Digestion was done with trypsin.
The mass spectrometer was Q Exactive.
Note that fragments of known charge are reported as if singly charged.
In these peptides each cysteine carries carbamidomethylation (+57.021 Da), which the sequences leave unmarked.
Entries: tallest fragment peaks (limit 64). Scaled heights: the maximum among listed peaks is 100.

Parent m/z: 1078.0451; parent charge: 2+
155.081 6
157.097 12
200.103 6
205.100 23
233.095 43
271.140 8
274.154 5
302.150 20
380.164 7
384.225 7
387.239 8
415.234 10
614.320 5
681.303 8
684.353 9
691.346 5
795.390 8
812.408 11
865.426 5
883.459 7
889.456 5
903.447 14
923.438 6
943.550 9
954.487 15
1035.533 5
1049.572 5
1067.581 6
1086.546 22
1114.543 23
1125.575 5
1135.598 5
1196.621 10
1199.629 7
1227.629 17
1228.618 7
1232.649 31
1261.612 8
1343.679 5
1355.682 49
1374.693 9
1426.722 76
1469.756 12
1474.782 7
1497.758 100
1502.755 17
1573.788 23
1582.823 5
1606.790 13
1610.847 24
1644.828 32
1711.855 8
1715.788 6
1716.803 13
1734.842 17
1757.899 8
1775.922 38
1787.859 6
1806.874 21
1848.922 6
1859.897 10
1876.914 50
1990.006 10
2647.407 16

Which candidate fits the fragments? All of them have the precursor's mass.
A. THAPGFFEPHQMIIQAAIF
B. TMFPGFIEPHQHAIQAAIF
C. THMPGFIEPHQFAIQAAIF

B, i.e. TMFPGFIEPHQHAIQAAIF. Tally of matched b and y ions: 5 for A, 13 for B and 5 for C.

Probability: 99%
Annotated peaks:
mz,ion
205.100,a2
233.095,b2
271.140,internal QAA
302.150,internal FPG
380.164,b3
384.225,internal AIQA
415.234,internal PGFI
681.303,b6
684.353,internal PHQHAI
795.390,b14-NH3++
903.447,b16++
923.438,b8
1135.598,y10
1232.649,y11
1343.679,y12-H2O
1474.782,y13
1606.790,b14
1734.842,b15
1757.899,y16-H2O
1775.922,y16
1787.859,b16-H2O
1848.922,a17
1859.897,b17-NH3
1876.914,b17
1990.006,b18